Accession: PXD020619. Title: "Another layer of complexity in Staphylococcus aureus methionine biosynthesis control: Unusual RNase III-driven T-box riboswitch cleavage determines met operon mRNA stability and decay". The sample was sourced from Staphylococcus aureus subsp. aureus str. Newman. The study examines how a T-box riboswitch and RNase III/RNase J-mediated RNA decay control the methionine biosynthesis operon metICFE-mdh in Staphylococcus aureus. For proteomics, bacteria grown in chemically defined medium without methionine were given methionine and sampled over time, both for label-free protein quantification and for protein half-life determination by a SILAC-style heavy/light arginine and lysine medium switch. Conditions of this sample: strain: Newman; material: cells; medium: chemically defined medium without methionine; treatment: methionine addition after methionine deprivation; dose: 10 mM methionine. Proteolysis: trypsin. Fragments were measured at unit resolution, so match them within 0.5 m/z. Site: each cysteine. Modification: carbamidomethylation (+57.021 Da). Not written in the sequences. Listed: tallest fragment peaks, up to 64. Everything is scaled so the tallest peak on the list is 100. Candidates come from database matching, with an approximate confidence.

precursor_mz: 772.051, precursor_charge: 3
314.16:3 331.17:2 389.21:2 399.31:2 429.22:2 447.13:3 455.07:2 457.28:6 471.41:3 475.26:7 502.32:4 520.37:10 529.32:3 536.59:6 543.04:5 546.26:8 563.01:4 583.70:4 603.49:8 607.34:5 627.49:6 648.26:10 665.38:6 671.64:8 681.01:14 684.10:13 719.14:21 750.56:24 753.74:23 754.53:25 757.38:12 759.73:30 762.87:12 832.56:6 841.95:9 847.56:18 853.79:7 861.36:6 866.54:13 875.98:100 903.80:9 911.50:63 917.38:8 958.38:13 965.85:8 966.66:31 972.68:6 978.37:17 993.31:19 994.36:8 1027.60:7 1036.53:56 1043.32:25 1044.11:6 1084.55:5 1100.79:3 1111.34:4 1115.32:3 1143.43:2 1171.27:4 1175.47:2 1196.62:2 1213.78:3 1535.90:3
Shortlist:
- ELSYAGFSVFHDEALQPLYK, 99%
Calculated monoisotopic mass: 2313.1317 Da
Explained intensity: 43%
Cleavages seen: 10 of 19
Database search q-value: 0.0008
Measured neutral mass: 2313.131 Da
Peak assignments: 475.26 b(4)-H2O; 502.32 y(4)-H2O; 520.37 y(4); 546.26 b(5)-H2O; 607.34 y(10)²⁺; 648.26 y(5); 681.01 y(11)²⁺; 832.56 y(7); 847.56 y(14)²⁺; 875.98 y(15)²⁺; 911.50 y(16)²⁺; 993.31 y(17)²⁺; 1027.60 y(18)-H2O²⁺; 1036.53 y(18)²⁺; 1196.62 y(10)-NH3; 1213.78 y(10)